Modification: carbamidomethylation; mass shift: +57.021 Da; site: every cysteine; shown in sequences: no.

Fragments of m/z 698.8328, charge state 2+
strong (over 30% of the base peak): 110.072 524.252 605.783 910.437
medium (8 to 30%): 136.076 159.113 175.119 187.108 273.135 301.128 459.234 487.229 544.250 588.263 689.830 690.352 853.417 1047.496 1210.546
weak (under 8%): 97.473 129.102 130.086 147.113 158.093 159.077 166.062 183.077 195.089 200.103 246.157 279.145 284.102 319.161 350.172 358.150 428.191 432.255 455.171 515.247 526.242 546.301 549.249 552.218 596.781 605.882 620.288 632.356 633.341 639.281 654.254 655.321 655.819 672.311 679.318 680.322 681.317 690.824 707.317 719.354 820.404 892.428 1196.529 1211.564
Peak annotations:
110.072	immonium H
136.076	immonium Y
158.093	y1-NH3
159.113	a2
175.119	y1
187.108	b2
195.089	HG internal
246.157	y2
273.135	YH-CO internal
301.128	YH internal
350.172	b3
358.150	YHG internal
432.255	y4
459.234	a4
487.229	b4
515.247	y10-H2O++
524.252	y10++
526.242	b5-H2O
544.250	b5
546.301	y5
596.781	y11-H2O++
605.783	y11++
655.321	y12++
655.819	y12++ M+1
679.318	a6
689.830	precursor-H2O++
690.352	y7
707.317	b6
853.417	y8
892.428	y9-H2O
910.437	y9
1047.496	y10
1210.546	y11
Shortlist:
* SVYHGYGSNSVAR [0.99]
Elemental formula: C60H89N19O20; Monoisotopic mass: 1395.6531 Da; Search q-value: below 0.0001; Protein match: Uncharacterized protein (F7D13_05865, A0ABX6ENW4); Position in protein: 104-116

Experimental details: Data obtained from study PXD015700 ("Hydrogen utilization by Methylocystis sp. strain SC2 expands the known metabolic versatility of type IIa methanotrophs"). Sample origin: Methylocystis hydrogenophila. Digestion enzyme: trypsin. Measurements were performed with Q Exactive as the instrument.